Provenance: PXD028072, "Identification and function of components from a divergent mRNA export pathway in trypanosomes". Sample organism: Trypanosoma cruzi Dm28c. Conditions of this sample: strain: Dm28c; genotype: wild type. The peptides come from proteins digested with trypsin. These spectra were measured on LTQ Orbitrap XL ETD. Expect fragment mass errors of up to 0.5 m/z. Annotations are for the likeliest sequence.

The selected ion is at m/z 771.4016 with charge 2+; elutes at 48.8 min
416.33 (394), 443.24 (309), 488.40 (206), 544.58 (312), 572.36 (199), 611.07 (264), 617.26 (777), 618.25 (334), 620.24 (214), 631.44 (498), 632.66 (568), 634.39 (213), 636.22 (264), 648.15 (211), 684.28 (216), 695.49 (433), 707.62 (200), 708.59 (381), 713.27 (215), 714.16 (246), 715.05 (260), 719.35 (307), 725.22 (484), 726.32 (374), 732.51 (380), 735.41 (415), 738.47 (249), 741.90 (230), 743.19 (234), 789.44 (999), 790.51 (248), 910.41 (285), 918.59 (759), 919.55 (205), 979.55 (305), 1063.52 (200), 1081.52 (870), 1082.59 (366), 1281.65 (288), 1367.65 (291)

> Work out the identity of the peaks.
416.33 y3 | 544.58 y4 | 631.44 y5 | 732.51 y6 | 789.44 y7 | 918.59 y8 | 1081.52 y9 | 1281.65 y11 | 715.05 y12 2+ | 1367.65 b12 | 1063.52 y9-H2O | 443.24 b4-H2O | 735.41 b6-H2O | 790.51 y7 M+1 | 919.55 y8 M+1 | 1082.59 y9 M+1

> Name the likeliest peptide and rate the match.
#1 IFSIYEGTSQIQR | almost certain, 99%

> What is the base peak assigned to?
The ion y7 gives the peak at m/z 789.44; it corresponds to the last 7 residues (GTSQIQR), charge 1+.

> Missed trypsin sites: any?
Zero missed sites.